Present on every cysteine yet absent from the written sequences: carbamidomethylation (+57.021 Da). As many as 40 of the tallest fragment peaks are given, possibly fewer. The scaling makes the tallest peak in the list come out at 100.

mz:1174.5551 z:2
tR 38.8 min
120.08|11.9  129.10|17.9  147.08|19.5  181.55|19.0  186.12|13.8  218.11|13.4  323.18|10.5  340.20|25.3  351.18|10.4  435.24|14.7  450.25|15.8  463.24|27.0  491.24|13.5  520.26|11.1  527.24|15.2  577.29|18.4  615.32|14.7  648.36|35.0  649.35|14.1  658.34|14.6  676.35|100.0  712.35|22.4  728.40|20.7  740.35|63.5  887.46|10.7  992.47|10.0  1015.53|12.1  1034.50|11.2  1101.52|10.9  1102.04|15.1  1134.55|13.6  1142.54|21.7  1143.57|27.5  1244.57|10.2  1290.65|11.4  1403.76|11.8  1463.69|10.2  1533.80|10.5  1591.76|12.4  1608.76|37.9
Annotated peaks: 147.08 is y1, 218.11 is y2, 1608.76 is y15, 186.12 is b2, 527.24 is b5, 740.35 is b8, 992.47 is b20^2+, 1101.52 is b22^2+, 1591.76 is y15-NH3, 463.24 is b5-CH4SO, 520.26 is b6-CH4SO, 676.35 is b8-CH4SO, 1403.76 is b15-CH4SO, 712.35 is a8, 340.20 is internal PGGK, 351.18 is internal HGGV, 615.32 is internal PGGKQF, 120.08 is imm(F)
Best match: GKGM[Oxidation]HGGVPGGKQFIENGSEFAQ
Conf.: high, 90%
Modifications: oxidation on M4; Precursor mass error: -2.5 ppm; Matched intensity: 55%; Neutral mass: 2347.096 Da

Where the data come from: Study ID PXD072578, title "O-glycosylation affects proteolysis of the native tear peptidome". The sample material stems from Homo sapiens. Endogenous (native) tear fluid peptides were profiled to characterise circulating O-glycopeptides and how O-glycan proximity affects proteolytic cleavage. Tear fluid from two individual donors and one pooled sample was analysed label-free without enzymatic digestion. Conditions of this sample: material: tear fluid; extract: endogenous peptides (10 kDa filtrate). The peptides went into the measurement without being digested by a protease. Fragmentation: HCD; instrument: Orbitrap Eclipse.